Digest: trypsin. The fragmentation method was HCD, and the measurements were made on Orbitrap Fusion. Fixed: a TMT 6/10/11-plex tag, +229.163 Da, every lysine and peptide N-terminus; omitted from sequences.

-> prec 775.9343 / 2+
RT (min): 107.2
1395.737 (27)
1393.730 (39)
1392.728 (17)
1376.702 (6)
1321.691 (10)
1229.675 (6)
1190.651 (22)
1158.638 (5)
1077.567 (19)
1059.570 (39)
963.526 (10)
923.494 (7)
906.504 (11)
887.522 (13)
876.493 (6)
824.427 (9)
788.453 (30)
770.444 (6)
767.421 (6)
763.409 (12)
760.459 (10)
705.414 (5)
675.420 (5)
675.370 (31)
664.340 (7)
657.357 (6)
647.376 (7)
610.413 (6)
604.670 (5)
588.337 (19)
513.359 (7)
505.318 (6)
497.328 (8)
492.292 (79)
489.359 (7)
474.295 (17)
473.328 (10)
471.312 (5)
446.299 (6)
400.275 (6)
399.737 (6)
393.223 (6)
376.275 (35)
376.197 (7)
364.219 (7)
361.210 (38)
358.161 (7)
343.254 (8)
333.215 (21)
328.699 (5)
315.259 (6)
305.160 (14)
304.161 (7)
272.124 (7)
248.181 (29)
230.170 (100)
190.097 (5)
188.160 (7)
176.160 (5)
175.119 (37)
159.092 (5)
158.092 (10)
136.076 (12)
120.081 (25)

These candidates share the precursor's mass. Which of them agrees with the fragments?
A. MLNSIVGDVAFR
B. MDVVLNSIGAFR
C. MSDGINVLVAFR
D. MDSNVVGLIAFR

A, namely MLNSIVGDVAFR. Matches (b and y ions) = 18 for A, 6 for B, 8 for C and 6 for D.

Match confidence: near certain, 99%
Peak assignments: immonium F 120.081, y1-NH3 158.092, y1 175.119, whole tag 230.170, internal VGD 272.124, y2-NH3 305.160, a1 333.215, b1 361.210, y3-NH3 376.197, y3 393.223, a2 446.299, b2 474.295, y4 492.292, b3 588.337, a4 647.376, b4-H2O 657.357, y6 664.340, b4 675.370, a5 760.459, y7 763.409, p-NH3^2 767.421, b5-H2O 770.444, b5 788.453, y8 876.493, b6 887.522, y9 963.526, b8 1059.570, y10 1077.567, b9 1158.638, y11 1190.651, b10 1229.675